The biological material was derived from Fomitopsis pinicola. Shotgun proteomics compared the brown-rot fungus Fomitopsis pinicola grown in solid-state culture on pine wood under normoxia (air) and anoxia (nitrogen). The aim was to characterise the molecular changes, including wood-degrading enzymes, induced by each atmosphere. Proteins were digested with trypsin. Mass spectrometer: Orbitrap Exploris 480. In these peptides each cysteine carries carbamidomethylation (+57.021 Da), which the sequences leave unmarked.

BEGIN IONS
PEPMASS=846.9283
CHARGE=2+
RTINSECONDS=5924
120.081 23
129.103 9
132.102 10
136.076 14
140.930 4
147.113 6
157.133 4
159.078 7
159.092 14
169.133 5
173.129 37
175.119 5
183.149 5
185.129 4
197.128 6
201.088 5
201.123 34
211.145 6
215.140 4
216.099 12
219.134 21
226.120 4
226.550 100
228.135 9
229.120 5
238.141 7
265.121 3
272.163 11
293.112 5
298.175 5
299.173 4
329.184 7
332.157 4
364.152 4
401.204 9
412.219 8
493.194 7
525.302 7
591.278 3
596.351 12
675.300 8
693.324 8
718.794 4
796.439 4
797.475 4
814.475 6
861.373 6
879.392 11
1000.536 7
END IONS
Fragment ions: 132.102 y1; 219.134 y2; 814.475 y8; 1000.536 y9; 201.123 b2; 272.163 b3; 401.204 b4; 879.392 b7; 675.300 b6-18; 861.373 b7-18; 173.129 a2; 298.175 internal PVT; 299.173 internal NLA; 329.184 internal TNL; 364.152 internal AEY; 412.219 internal PVTN; 493.194 internal AEYE; 525.302 internal PVTNL; 136.076 Y immonium; 159.092 W immonium
Best match: TVAEYEWPVTNLASL (prob. 0.99)
Formula: C78H117N17O25
Calculated mass: 1691.8407 Da
Cleavages seen: 7 of 14
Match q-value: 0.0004
Measured neutral mass: 1691.842 Da
Order not shown by the fragments: T1-V2, Y5-E6, P8-A13